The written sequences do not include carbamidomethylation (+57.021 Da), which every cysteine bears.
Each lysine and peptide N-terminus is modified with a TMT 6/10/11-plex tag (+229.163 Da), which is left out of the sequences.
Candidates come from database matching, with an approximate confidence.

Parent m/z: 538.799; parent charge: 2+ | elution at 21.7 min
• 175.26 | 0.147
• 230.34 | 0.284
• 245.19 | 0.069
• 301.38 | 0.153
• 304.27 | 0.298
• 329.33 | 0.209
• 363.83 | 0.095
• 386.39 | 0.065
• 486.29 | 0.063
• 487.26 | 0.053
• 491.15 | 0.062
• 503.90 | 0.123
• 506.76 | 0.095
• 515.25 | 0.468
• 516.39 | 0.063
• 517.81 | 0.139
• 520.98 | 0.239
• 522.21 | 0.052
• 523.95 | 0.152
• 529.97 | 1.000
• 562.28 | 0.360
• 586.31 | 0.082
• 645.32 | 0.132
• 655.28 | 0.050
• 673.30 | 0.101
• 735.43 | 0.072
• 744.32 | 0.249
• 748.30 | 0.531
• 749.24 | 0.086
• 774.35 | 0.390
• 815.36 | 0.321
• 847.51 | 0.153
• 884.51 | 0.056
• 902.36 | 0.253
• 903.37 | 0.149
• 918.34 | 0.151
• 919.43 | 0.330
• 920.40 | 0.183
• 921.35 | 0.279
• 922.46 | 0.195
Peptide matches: {"VGEASAASR": 0.99}
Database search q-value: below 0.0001; Species: Mus musculus; Observed mass: 1075.583 Da; Residues whose order the peaks leave open: none
Identified fragments:
• 175.26 | 0.147 = y1
• 230.34 | 0.284 = ?
• 245.19 | 0.069 = y2-NH3
• 301.38 | 0.153 = ?
• 304.27 | 0.298 = ?
• 329.33 | 0.209 = b1
• 363.83 | 0.095 = ?
• 386.39 | 0.065 = b2
• 486.29 | 0.063 = ?
• 487.26 | 0.053 = ?
• 491.15 | 0.062 = y5
• 503.90 | 0.123 = ?
• 506.76 | 0.095 = ?
• 515.25 | 0.468 = b3
• 516.39 | 0.063 = b3+i
• 517.81 | 0.139 = ?
• 520.98 | 0.239 = ?
• 522.21 | 0.052 = ?
• 523.95 | 0.152 = ?
• 529.97 | 1.000 = parent-H2O^2
• 562.28 | 0.360 = y6
• 586.31 | 0.082 = b4
• 645.32 | 0.132 = a5
• 655.28 | 0.050 = b5-H2O
• 673.30 | 0.101 = b5
• 735.43 | 0.072 = ?
• 744.32 | 0.249 = b6
• 748.30 | 0.531 = y8
• 749.24 | 0.086 = y8+i
• 774.35 | 0.390 = ?
• 815.36 | 0.321 = b7
• 847.51 | 0.153 = ?
• 884.51 | 0.056 = b8-H2O
• 902.36 | 0.253 = b8
• 903.37 | 0.149 = b8+i
• 918.34 | 0.151 = ?
• 919.43 | 0.330 = ?
• 920.40 | 0.183 = ?
• 921.35 | 0.279 = ?
• 922.46 | 0.195 = ?

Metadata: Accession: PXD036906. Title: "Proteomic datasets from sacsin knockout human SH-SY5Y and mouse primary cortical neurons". Sample: Mus musculus. Peptides were produced with trypsin as the protease. MS2 fragmentation method: CID. Fragment m/z values are accurate only to about 0.5.